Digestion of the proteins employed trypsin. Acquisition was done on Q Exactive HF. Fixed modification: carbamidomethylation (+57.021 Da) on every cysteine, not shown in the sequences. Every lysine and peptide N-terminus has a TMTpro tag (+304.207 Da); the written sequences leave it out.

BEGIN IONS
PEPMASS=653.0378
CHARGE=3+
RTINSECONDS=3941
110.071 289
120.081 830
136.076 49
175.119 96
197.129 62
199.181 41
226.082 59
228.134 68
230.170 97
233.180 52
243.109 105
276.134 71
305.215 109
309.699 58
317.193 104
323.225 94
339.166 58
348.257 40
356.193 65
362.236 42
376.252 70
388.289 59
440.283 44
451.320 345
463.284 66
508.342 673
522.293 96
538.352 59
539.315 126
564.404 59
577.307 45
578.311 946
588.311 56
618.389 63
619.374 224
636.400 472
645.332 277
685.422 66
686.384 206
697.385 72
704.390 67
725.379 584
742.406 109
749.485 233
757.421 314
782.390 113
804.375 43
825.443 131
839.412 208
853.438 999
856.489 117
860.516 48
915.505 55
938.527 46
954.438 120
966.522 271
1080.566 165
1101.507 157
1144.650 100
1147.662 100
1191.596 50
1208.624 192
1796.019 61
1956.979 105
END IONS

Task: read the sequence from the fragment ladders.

The neutral mass of the precursor (m/z 653.0378, 3+) is 1956.092 Da.

From a start of water plus a proton (19.018), the y ions read from the C-terminal end:
y1 451.320: +432.302 = K(+304.21)
y2 508.342: +57.022 = G
y3 636.400: +128.058 = Q
y4 749.485: +113.085 = L/I
Gap between the last y ion and the whole peptide (MH+): 1207.61 = unidentified residues

b ladder as read from the N-terminus, with a proton (1.007) as the base:
b1 362.236: +361.229 = G with the terminal +304.21
b2 463.284: +101.048 = T
b3 578.311: +115.027 = D
b4 725.379: +147.068 = F
b5 853.438: +128.059 = Q
b6 966.522: +113.084 = L/I
b7 1080.566: +114.044 = N
b8 1208.624: +128.058 = Q

The peptide comes out as GTDFQLNQLQGK, calculated mass 1956.093 Da. Caveat: nothing in these steps tells L from I.

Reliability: 0.99
Marked peaks: immonium F = 120.081; internal LN = 228.134; internal NQ = 243.109; internal FQ = 276.134; intact tag = 305.215; internal QLN = 356.193; b1 = 362.236; y1 = 451.320; b2 = 463.284; y2 = 508.342; b3 = 578.311; y3-H2O = 618.389; y3-NH3 = 619.374; y3 = 636.400; a4 = 697.385; b4 = 725.379; y4 = 749.485; a5 = 825.443; b5 = 853.438; y5-NH3 = 860.516; a6 = 938.527; b6 = 966.522; b7 = 1080.566; b8-NH3 = 1191.596; b8 = 1208.624
Probable second peptide in the scan: AYFAVFDGHGGVDAAR (3+), giving y1 = 175.119; y3 = 317.193; b2 = 539.315; y6 = 588.311; y7 = 645.332; b3 = 686.384; b4 = 757.421; y8 = 782.390; y9 = 839.412; b5 = 856.489; y10 = 954.438; y11 = 1101.507